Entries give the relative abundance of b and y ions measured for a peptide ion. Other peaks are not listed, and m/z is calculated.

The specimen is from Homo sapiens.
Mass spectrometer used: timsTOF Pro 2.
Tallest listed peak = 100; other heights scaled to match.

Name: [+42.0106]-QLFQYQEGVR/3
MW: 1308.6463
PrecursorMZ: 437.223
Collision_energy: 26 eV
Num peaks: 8
440.22 100 y7^2
460.25 42 y4
513.75 84 y8^2
570.30 79 y9^2
588.31 44 y5
722.35 58 b5
879.43 68 y7
1026.50 57 y8

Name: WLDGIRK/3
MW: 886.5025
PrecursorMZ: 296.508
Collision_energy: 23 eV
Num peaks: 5
300.17 52 b2
303.21 48 y2
416.30 45 y3
473.32 73 y4
588.35 100 y5

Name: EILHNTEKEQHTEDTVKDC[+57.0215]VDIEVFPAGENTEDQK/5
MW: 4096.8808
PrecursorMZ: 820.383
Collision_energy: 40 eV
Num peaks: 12
544.75 100 y10^2
618.28 72 y11^2
732.34 18 y13^2
734.33 52 y6
863.37 73 y7
920.40 73 y8
952.95 71 b16^2
991.43 47 y9
1033.45 53 y18^2
1088.49 67 y10
1154.53 63 b19^2
1261.58 28 b21^2

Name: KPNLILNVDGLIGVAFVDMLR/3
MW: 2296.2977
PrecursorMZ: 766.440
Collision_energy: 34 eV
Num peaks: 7
504.30 61 b9^2
566.37 79 b5
617.35 55 y11^2
851.44 69 y7
950.51 100 y8
1007.53 59 y9
1064.61 38 b10

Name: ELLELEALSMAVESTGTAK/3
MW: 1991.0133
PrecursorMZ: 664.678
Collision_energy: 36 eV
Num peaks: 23
218.15 12 y2
243.13 24 b2
319.20 10 y3
356.22 28 b3
376.22 12 y4
396.71 2 y8^2
477.27 18 y5
485.26 17 b4
564.30 22 y6
598.34 15 b5
693.34 100 y7
727.39 28 b6
792.41 64 y8
798.42 15 b7
863.45 26 y9
911.51 13 b8
994.49 27 y10
998.54 18 b9
1081.52 27 y11
1129.58 8 b10
1194.60 22 y12
1265.64 16 y13
1394.68 8 y14